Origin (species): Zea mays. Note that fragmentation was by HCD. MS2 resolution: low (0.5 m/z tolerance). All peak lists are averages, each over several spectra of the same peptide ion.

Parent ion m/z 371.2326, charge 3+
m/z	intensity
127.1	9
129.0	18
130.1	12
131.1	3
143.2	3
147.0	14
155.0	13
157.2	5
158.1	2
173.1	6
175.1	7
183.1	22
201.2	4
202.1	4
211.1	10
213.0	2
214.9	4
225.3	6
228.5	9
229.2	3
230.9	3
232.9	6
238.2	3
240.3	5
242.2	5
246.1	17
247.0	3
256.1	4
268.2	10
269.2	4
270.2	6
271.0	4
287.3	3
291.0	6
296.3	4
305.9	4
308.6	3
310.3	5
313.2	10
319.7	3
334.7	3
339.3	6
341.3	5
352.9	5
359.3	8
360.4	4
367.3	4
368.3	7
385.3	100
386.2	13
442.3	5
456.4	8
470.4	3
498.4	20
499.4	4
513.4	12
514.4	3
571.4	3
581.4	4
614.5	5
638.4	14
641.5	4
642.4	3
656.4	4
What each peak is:
y1-H2O or a1	129.0
y1	147.0
a2	242.2
y2	246.1
b2	270.2
y3	359.3
b3-H2O	367.3
b3	385.3
b3 M+1	386.2
y4	456.4
b4	498.4
b4 M+1	499.4
y5	513.4
y5 M+1	514.4
b6	656.4
Interpretation: RIDLTGPIVK
Probability: 99%
PTMs: none; Chemical formula: C50H90N14O14; Calculated monoisotopic mass: 1110.6761 Da; Intensity explained: 46%; Bonds covered: 8 of 9; Order taken from the database: R1-I2